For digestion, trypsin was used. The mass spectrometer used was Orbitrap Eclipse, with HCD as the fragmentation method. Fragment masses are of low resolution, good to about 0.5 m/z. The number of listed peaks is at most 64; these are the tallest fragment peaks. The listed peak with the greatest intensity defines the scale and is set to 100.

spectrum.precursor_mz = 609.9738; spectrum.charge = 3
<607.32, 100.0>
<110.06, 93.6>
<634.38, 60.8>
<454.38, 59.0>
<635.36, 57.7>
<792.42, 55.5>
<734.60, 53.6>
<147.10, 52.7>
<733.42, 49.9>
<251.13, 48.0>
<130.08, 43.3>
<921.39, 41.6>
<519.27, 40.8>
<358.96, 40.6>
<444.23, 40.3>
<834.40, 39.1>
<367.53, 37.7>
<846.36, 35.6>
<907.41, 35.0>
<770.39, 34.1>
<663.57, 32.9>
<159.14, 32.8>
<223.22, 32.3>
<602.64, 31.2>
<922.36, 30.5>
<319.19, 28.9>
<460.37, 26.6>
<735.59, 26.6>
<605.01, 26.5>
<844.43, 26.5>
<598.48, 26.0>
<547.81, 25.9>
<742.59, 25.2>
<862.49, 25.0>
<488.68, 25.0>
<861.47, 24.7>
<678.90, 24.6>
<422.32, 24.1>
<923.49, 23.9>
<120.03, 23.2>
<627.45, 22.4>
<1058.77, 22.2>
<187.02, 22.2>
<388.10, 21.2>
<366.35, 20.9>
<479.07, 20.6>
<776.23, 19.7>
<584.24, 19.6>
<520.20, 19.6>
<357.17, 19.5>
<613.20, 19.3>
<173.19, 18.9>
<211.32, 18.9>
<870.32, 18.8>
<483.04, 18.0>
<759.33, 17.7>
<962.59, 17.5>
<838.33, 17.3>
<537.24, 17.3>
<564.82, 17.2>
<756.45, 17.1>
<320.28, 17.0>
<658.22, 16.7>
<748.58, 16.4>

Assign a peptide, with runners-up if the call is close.
HLNLEYHSSMIADAVK (probable)

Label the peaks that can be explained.
147.10,y1 +K
159.14,y3 2+ +AV
834.40,y8
921.39,y9 +S
846.36,y15 2+
251.13,b2 +HL
607.32,b5 +NLE
770.39,b6 +Y
907.41,b7 +H
454.38,b7 2+
663.57,b11 2+
756.45,b13 2+ +AD
223.22,a2
488.68,b8-H2O 2+ or y13 3+
110.06,Imm-H
922.36,y9 isotope

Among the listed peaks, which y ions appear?
y1, y3, y8, y9 and y15.

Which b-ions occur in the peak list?
b2, b5, b6, b7, b11 and b13.

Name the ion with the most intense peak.
The peak at m/z 607.32 is b5: the first 5 residues (HLNLE), charge 1+.

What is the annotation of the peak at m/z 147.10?
m/z 147.10: y1, the last residue (K), charge 1+.